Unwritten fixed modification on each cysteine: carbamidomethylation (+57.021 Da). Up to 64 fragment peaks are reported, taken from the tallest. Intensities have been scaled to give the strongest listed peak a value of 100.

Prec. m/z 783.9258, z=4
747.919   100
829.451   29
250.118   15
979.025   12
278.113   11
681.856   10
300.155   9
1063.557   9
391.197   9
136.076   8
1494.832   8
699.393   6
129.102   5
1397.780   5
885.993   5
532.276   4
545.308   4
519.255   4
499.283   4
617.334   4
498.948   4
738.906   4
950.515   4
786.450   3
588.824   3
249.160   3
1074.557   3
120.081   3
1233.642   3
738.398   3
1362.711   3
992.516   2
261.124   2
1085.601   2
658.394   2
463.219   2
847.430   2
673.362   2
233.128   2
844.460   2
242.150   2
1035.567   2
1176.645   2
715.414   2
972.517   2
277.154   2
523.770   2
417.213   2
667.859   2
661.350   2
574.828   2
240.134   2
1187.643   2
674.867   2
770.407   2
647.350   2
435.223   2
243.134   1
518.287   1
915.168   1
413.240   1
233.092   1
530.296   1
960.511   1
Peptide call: NYLQKPTFALGELYPPLINLWEAGKEK (99%)
Modifications: none; Chemical formula: C149H226N34O40; Calculated monoisotopic mass: 3131.6696 Da; Precursor mass error: +1.4 ppm; Bonds covered: 17 of 26; Measured neutral mass: 3131.674 Da
What each peak is: 661.350 (y6), 847.430 (y7), 960.511 (y8), 1074.557 (y9), 1187.643 (y10), 1397.780 (y12), 699.393 (y12 2+), 1494.832 (y13), 747.919 (y13 2+), 498.948 (y13 3+), 829.451 (y14 2+), 885.993 (y15 2+), 950.515 (y16 2+), 979.025 (y17 2+), 1035.567 (y18 2+), 278.113 (b2), 391.197 (b3), 519.255 (b4), 647.350 (b5), 992.516 (b8), 1063.557 (b9), 532.276 (b9 2+), 1176.645 (b10), 588.824 (b10 2+), 617.334 (b11 2+), 1362.711 (b12), 681.856 (b12 2+), 738.398 (b13 2+), 129.102 (y1-H2O), 523.770 (b9-NH3 2+), 250.118 (a2), 233.128 (int. YP-CO), 242.150 (int. LQ), 243.134 (int. EL), 249.160 (int. YL-CO), 261.124 (int. YP), 277.154 (int. YL), 300.155 (int. LGE), 413.240 (int. LGEL), 417.213 (int. PTFA), 463.219 (int. GELY), 530.296 (int. PTFAL), 120.081 (Imm-F), 136.076 (Imm-Y), 499.283 (y13 3+ 13C), 738.906 (b13 2+ 13C)

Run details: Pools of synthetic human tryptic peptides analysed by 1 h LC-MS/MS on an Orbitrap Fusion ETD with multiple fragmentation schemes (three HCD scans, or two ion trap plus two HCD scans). Precursors were fragmented using HCD. No biological sample was used; the peptides were synthesised.